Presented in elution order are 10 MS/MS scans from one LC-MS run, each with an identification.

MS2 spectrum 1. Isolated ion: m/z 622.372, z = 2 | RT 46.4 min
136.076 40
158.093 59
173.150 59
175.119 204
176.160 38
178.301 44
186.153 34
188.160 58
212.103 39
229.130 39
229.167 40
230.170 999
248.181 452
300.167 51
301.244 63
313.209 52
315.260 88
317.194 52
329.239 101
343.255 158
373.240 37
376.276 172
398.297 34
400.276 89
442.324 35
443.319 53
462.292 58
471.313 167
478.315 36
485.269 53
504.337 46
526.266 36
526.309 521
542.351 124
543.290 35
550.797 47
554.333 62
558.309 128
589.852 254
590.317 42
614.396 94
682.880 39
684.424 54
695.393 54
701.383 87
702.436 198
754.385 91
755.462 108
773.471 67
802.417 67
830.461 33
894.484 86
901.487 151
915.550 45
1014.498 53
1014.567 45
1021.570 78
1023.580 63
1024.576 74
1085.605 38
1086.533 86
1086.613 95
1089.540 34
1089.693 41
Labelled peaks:
175.12 → y1+
802.42 → y9+
901.49 → y10+
343.26 → b1+
442.32 → b2+
684.42 → b5+
755.46 → b6+
158.09 → y1-NH3+
543.29 → y6-NH3+
315.26 → a1+
230.17 → tag ion
Best match: [TMT6plex]-IVGGQAVASGR (prob. 0.90)
Intensity explained: 30% | Protein match: Transmembrane protease serine 5 (Tmprss5, Q9ER04) | Protein's organism: Mus musculus

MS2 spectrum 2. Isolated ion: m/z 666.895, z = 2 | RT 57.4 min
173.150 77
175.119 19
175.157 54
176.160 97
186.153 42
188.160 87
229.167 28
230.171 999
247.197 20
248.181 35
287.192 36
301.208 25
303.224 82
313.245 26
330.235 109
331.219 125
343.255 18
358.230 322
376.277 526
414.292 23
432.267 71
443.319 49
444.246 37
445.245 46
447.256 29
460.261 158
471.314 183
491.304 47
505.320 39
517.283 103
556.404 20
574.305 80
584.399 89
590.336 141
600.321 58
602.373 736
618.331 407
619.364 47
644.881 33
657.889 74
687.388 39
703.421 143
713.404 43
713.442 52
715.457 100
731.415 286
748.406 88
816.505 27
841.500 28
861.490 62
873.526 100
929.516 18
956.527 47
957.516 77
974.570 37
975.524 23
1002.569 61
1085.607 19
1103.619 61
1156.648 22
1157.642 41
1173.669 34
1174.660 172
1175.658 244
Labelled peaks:
376.28 → y1+
505.32 → y2+
602.37 → y3+
715.46 → y4+
358.23 → y4++
816.51 → y5+
873.53 → y6+
1002.57 → y7+
331.22 → b1+
460.26 → b2+
517.28 → b3+
618.33 → b4+
731.42 → b5+
957.52 → b7+
600.32 → b4-H2O+
713.40 → b5-H2O+
303.22 → a1+
432.27 → a2+
590.34 → a4+
703.42 → a5+
929.52 → a7+
657.89 → prec-H2O++
230.17 → tag ion
Best match: [TMT6plex]-TEGTLPEK[TMT6plex] (prob. 0.99)
Intensity explained: 67% | Protein match: Sodium- and chloride-dependent GABA transporter 3 (Slc6a11, P31650) | Protein's organism: Mus musculus
Likely co-fragmented peptide: [TMT6plex]-QIIEQDK[TMT6plex] (2+), giving b2+ 471.31, y2+ 491.30, b3+ 584.40, y3+ 619.36, b4+ 713.44, y4+ 748.41, b5+ 841.50, y5+ 861.49, b6+ 956.53, y6+ 974.57

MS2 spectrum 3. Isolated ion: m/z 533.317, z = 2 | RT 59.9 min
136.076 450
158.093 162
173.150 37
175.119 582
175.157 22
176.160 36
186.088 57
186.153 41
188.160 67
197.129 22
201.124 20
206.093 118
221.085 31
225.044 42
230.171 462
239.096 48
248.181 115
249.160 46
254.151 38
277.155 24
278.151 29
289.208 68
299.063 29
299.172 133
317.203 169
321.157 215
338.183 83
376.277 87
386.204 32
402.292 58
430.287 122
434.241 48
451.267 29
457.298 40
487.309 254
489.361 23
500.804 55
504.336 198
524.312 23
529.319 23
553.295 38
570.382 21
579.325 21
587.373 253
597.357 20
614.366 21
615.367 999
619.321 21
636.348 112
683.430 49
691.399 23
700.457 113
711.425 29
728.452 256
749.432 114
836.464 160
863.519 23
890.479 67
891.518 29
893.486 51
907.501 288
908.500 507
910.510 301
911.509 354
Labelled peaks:
175.12 → y1+
338.18 → y2+
451.27 → y3+
579.33 → y4+
636.35 → y5+
749.43 → y6+
317.20 → b1+
430.29 → b2+
487.31 → b3+
615.37 → b4+
728.45 → b5+
891.52 → b6+
158.09 → y1-NH3+
321.16 → y2-NH3+
434.24 → y3-NH3+
619.32 → y5-NH3+
597.36 → b4-H2O+
711.43 → b5-NH3+
289.21 → a1+
402.29 → a2+
587.37 → a4+
700.46 → a5+
863.52 → a6+
524.31 → prec-H2O++
186.09 → internal-GQ
249.16 → internal-IY-CO
277.16 → internal-IY
299.17 → internal-LGQ
136.08 → Imm-Y
230.17 → tag ion
Best match: [TMT6plex]-SLGQIYR (prob. 0.95)
Intensity explained: 62%

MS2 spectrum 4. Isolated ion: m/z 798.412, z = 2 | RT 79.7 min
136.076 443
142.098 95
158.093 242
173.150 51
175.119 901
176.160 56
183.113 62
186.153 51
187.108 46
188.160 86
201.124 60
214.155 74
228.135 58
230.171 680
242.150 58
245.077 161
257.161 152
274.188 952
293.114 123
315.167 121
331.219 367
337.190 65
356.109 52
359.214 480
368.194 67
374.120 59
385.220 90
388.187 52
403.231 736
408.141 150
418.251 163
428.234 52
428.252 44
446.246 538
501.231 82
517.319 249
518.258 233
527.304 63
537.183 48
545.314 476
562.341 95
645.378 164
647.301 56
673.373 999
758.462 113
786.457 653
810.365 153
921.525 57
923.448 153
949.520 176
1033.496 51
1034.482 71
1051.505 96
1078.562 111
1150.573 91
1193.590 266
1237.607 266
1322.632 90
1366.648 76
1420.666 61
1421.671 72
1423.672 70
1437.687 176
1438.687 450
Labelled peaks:
175.12 → y1+
274.19 → y2+
403.23 → y3+
518.26 → y4+
647.30 → y5+
810.37 → y6+
923.45 → y7+
1051.51 → y8+
1150.57 → y9+
1237.61 → y10+
359.21 → b1+
446.25 → b2+
545.31 → b3+
673.37 → b4+
786.46 → b5+
949.52 → b6+
1078.56 → b7+
1193.59 → b8+
1322.63 → b9+
158.09 → y1-NH3+
257.16 → y2-NH3+
385.22 → y3-H2O+
501.23 → y4-NH3+
1033.50 → y8-H2O+
1034.48 → y8-NH3+
428.23 → b2-H2O+
527.30 → b3-H2O+
331.22 → a1+
418.25 → a2+
517.32 → a3+
645.38 → a4+
758.46 → a5+
921.53 → a6+
187.11 → internal-SV
214.16 → internal-QL-CO
228.14 → internal-VQ
242.15 → internal-QL
245.08 → internal-ED
293.11 → internal-YE
315.17 → internal-SVQ
356.11 → internal-EDE-H2O
374.12 → internal-EDE
408.14 → internal-YED
428.25 → internal-SVQL
537.18 → internal-YEDE
136.08 → Imm-Y
230.17 → tag ion
Best match: [TMT6plex]-ESVQLYEDEVR (prob. 0.99)
Intensity explained: 87% | Protein match: Synemin (Synm, Q70IV5) | Protein's organism: Mus musculus

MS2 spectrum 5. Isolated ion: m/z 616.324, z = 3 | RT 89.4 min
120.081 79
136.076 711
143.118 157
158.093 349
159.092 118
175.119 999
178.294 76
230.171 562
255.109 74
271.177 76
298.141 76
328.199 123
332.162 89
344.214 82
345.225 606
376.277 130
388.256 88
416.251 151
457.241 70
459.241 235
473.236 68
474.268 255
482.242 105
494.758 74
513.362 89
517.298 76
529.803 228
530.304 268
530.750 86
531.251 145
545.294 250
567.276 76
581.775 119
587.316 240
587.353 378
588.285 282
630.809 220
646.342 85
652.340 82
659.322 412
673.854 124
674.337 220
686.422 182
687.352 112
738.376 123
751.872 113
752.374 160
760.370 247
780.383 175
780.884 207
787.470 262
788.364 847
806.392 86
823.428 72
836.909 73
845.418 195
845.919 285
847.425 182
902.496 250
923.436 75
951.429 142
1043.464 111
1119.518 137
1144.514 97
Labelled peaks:
175.12 → y1+
345.23 → y3+
474.27 → y4+
587.35 → y5+
686.42 → y6+
787.47 → y7+
902.50 → y8+
529.80 → y9++
587.32 → y10++
416.25 → b1+
545.29 → b2+
674.34 → b3+
473.24 → b5++
530.75 → b6++
630.81 → b8++
687.35 → b9++
751.87 → b10++
780.38 → b11++
158.09 → y1-NH3+
271.18 → y2-NH3+
328.20 → y3-NH3+
457.24 → y4-NH3+
1043.46 → b6-NH3+
1144.51 → b7-NH3+
388.26 → a1+
517.30 → a2+
646.34 → a3+
159.09 → Imm-W
230.17 → tag ion
530.30 → y9++ M+1
752.37 → b10++ M+1
780.88 → b11++ M+1
Best match: [TMT6plex]-WEEDRDTVIEGLR (prob. 0.99)
Intensity explained: 56% | Protein match: 1-acyl-sn-glycerol-3-phosphate acyltransferase gamma (Agpat3, Q9D517) | Protein's organism: Mus musculus

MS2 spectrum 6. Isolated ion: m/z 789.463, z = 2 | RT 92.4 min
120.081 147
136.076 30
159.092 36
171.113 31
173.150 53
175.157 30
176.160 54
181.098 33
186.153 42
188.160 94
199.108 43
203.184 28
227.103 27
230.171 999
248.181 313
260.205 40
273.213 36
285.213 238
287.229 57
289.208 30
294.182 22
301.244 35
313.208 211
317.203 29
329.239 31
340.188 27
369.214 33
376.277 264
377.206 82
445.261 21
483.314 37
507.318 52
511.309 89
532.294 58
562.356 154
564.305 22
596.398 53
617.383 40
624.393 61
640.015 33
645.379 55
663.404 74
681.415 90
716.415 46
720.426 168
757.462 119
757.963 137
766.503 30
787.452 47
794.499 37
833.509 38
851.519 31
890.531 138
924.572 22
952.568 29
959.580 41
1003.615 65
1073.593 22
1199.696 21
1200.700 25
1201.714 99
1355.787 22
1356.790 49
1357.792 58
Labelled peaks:
376.28 → y1+
562.36 → y2+
663.40 → y3+
720.43 → y4+
833.51 → y5+
890.53 → y6+
1003.62 → y7+
1201.71 → y9+
377.21 → b1+
511.31 → b3-CH4SO+
624.39 → b4-CH4SO+
681.42 → b5-CH4SO+
794.50 → b6-CH4SO+
851.52 → b7-CH4SO+
952.57 → b8-CH4SO+
757.46 → prec-CH4SO++
369.21 → internal-PTLG
159.09 → Imm-W
230.17 → tag ion
757.96 → prec-CH4SO++ M+1
Best match: [TMT6plex]-M[Oxidation]PTLGLGTWK[TMT6plex] (prob. 0.99)
Intensity explained: 53% | Protein match: Aldo-keto reductase family 1 member B1 (Akr1b1, P45376) | Protein's organism: Mus musculus
Likely co-fragmented peptide: [TMT6plex]-SGTGIAAMSVM[Oxidation]RPELIMK[TMT6plex] (3+), giving y2+ 507.32, b4+ 532.29, b5+ 645.38, b6+ 716.42, b7+ 787.45, y6+ 959.58

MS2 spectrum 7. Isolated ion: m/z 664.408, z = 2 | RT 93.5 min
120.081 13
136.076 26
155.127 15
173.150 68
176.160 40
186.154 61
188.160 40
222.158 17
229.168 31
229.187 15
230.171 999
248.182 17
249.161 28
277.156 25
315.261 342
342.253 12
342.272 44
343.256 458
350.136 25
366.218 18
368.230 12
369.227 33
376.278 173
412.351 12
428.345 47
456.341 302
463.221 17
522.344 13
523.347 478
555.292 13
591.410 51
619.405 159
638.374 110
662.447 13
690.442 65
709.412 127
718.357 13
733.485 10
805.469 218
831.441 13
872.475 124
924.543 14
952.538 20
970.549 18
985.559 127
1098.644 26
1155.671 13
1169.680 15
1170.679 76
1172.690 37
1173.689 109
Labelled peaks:
376.28 → y1+
523.35 → y2+
638.37 → y3+
709.41 → y4+
872.48 → y5+
985.56 → y6+
343.26 → b1+
456.34 → b2+
619.41 → b3+
690.44 → b4+
805.47 → b5+
952.54 → b6+
315.26 → a1+
428.35 → a2+
591.41 → a3+
662.45 → a4+
924.54 → a6+
249.16 → internal-LY-CO
277.16 → internal-LY
350.14 → internal-YAD
463.22 → internal-LYAD
120.08 → Imm-F
136.08 → Imm-Y
230.17 → tag ion
Best match: [TMT6plex]-ILYADFK[TMT6plex] (prob. 0.99)
Intensity explained: 83%

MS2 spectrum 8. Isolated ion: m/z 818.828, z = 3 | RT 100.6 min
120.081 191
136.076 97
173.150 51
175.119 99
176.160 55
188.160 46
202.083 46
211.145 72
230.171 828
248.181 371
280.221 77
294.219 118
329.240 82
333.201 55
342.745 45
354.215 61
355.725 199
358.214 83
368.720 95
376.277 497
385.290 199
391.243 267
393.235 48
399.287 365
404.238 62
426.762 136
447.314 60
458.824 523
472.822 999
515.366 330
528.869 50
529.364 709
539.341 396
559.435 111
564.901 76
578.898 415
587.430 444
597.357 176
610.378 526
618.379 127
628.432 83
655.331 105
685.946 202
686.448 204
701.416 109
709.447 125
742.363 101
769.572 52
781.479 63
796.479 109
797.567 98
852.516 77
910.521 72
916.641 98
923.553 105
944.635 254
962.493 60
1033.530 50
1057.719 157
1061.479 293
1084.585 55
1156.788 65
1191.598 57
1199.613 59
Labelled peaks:
376.28 → y1+
539.34 → y2+
610.38 → y3+
709.45 → y4+
796.48 → y5+
910.52 → y6+
1084.59 → y8+
1199.61 → y9+
587.43 → b1+
294.22 → b1++
342.75 → b2++
797.57 → b3+
399.29 → b3++
944.64 → b4+
472.82 → b4++
1057.72 → b5+
529.36 → b5++
1156.79 → b6+
578.90 → b6++
628.43 → b7++
685.95 → b8++
559.44 → a1+
769.57 → a3+
916.64 → a4+
202.08 → internal-SN
211.15 → internal-PL
358.21 → internal-PLF
120.08 → Imm-F
136.08 → Imm-Y
230.17 → tag ion
686.45 → b8++ M+1
Best match: [TMT6plex]-K[TMT6plex]PLFIVVDSSNSVAYK[TMT6plex] (prob. 0.99)
Intensity explained: 64% | Protein match: Protein SCAI (Scai, Q8C8N2) | Protein's organism: Mus musculus
Likely co-fragmented peptide: [TMT6plex]-YFDSFGDLSSASAIM[Oxidation]GNAK[TMT6plex] (3+), giving y2+ 447.31, y4+ 618.38, b3+ 655.33, b4+ 742.36, b7+ 1061.48

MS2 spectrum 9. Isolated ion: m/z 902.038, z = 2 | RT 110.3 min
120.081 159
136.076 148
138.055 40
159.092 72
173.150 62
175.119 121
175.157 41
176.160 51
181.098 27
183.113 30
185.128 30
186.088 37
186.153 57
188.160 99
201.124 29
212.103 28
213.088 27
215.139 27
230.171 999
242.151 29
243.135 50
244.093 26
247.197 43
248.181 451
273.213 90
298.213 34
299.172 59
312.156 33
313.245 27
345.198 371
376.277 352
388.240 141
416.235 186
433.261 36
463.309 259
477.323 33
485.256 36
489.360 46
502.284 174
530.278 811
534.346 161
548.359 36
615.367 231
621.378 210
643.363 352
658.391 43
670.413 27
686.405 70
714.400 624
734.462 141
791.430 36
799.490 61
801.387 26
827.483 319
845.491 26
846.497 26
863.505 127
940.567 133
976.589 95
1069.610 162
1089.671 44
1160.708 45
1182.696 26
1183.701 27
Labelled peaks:
376.28 → y1+
463.31 → y2+
534.35 → y3+
621.38 → y4+
734.46 → y5+
863.51 → y6+
976.59 → y7+
1089.67 → y8+
1160.71 → y9+
345.20 → b1+
416.24 → b2+
530.28 → b3+
643.36 → b4+
714.40 → b5+
827.48 → b6+
940.57 → b7+
1069.61 → b8+
1182.70 → b9+
845.49 → y6-H2O+
388.24 → a2+
502.28 → a3+
615.37 → a4+
686.41 → a5+
799.49 → a6+
183.11 → internal-LS-H2O
185.13 → internal-IA
186.09 → internal-AN
201.12 → internal-LS
215.14 → internal-LE-CO
243.14 → internal-LE
298.21 → internal-IAL
299.17 → internal-ANI
230.17 → tag ion
846.50 → y6-H2O+ M+1
1183.70 → b9+ M+1
Best match: [TMT6plex]-DANIALLELSASK[TMT6plex] (prob. 0.99)
Intensity explained: 77% | Protein match: ERC protein 2 (Erc2, Q6PH08) | Protein's organism: Mus musculus

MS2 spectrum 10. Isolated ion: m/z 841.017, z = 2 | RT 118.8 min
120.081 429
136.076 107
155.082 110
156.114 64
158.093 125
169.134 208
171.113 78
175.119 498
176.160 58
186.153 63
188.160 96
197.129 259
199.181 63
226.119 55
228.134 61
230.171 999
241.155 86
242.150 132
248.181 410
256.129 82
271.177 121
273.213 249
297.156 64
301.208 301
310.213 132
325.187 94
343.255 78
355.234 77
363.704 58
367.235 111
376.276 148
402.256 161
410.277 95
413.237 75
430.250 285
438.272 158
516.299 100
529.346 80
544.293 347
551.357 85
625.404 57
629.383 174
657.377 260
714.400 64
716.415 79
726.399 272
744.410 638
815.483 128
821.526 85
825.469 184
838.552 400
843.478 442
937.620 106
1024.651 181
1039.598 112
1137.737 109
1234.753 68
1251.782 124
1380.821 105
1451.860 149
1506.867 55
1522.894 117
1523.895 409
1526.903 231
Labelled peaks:
175.12 → y1+
529.35 → y5+
838.55 → y8+
937.62 → y9+
1024.65 → y10+
1137.74 → y11+
1251.78 → y12+
1380.82 → y13+
301.21 → b1+
430.25 → b2+
544.29 → b3+
657.38 → b4+
744.41 → b5+
843.48 → b6+
1039.60 → b8+
158.09 → y1-NH3+
271.18 → y2-NH3+
625.40 → y6-NH3+
821.53 → y8-NH3+
1234.75 → y12-NH3+
726.40 → b5-H2O+
825.47 → b6-H2O+
273.21 → a1+
402.26 → a2+
516.30 → a3+
629.38 → a4+
716.42 → a5+
815.48 → a6+
169.13 → internal-VP-CO
171.11 → internal-IG
197.13 → internal-VP
228.13 → internal-NL
242.15 → internal-IGA
310.21 → internal-PVI
355.23 → internal-IGAL
367.24 → internal-PVIG
438.27 → internal-PVIGA
551.36 → internal-PVIGAL
230.17 → tag ion
Best match: [TMT6plex]-AENLSVPVIGALLR (prob. 0.99)
Intensity explained: 71% | Protein match: Lysophospholipid acyltransferase LPCAT4 (Lpcat4, Q6NVG1) | Protein's organism: Mus musculus

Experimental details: Taxon: Mus musculus. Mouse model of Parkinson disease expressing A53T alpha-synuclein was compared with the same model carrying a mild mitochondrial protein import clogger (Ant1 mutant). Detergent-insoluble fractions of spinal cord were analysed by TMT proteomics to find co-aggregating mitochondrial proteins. Sample conditions: material: spinal cord, Triton X-100 insoluble fraction; extract: 0.5% Triton X-100 insoluble fraction. Protease for the digest: trypsin. Acquisition was done on Orbitrap Fusion Lumos.